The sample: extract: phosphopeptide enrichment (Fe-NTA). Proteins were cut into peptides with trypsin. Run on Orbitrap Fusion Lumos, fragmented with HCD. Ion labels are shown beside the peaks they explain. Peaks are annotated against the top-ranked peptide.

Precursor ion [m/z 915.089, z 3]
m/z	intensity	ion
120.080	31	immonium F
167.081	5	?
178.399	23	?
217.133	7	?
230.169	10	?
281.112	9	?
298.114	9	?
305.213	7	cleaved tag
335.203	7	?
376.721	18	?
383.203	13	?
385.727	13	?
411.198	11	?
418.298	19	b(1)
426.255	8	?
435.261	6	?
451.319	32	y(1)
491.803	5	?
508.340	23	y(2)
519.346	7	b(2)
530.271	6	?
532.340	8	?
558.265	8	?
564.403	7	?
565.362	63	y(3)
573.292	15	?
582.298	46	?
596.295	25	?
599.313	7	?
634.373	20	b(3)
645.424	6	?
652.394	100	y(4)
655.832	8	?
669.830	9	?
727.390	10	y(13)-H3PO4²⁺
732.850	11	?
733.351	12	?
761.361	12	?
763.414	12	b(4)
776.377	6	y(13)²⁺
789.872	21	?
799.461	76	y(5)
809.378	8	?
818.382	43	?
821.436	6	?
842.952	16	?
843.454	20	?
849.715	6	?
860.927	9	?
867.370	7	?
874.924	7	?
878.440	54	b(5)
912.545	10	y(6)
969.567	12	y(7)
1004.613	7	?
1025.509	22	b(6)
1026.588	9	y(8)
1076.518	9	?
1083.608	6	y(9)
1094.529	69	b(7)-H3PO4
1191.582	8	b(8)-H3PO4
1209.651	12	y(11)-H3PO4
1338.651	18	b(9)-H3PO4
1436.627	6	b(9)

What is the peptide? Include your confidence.
(+304.21)-LTDEDFS(+79.97)PFGS(+79.97)GGGLFSGGK(+304.21) - 0.99

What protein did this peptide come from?
WASH complex subunit 2A (WASHC2A, Q641Q2), residues 346 to 365 (not unique: other genes encoding it, 1).

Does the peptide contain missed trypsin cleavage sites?
There are none.

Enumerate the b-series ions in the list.
b1, b2, b3, b4, b5, b6 and b9.

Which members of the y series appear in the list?
y1, y2, y3, y4, y5, y6, y7, y8, y9 and y13.